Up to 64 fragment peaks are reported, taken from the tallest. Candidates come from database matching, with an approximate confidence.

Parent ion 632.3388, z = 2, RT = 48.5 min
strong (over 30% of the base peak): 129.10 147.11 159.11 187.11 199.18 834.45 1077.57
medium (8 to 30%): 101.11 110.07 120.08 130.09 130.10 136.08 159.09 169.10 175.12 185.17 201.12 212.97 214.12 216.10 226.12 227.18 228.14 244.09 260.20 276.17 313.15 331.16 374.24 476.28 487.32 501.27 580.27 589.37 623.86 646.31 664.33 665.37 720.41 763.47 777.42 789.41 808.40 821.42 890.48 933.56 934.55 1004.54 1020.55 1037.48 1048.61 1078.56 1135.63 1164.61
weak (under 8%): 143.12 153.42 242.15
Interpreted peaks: y1 +R (175.12); y2 +T (276.17); y4 +SL (476.28); y5 +L (589.37); y6 +M (720.41); y7 +N (834.45); y9 +SV (1020.55); y10 +G (1077.57); y11 +S (1164.61); b2 +VS (187.11); b4 +GS (331.16); b2-H2O (169.10); b3-H2O (226.12); b4-H2O (313.15); a2 (159.11)
Match: VSGSVNMLSLTR
Chance of being right: 99%
Modified residues: none
Molecular formula: C52H94N16O18S
Theoretical neutral mass: 1262.6653 Da
Mass error: -1.8 ppm
Bonds covered: 10 of 11
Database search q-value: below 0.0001
Organism: Bos taurus
Probable co-eluting peptide: KSDGIYIINLK, 2+, precursor 632.37. Ions: y1 (147.11); y2 (260.20); y3 (374.24); y4 (487.32); b5 (501.27); b6 (664.33); y6 (763.47); b7 (777.42); b9 (1004.54); y9 (1048.61); y10 (1135.63)

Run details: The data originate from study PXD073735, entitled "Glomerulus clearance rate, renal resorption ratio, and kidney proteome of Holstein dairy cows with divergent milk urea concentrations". The biological material was derived from Bos taurus. Digestion enzyme: trypsin. What were the spectra measured on? Q Exactive HF.